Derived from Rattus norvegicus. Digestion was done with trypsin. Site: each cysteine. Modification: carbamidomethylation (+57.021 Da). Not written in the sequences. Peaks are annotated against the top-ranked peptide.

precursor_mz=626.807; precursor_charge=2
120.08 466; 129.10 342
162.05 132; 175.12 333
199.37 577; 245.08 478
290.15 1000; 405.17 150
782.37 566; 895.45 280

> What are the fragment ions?
y1 = 175.12; b2 = 245.08; y2 = 290.15; y3 = 405.17; y6 = 782.37; y7 = 895.45

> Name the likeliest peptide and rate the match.
EDIITYLN[Deamidated]DR
Estimated probability: 99%
Other candidates: none close

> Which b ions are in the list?
b2.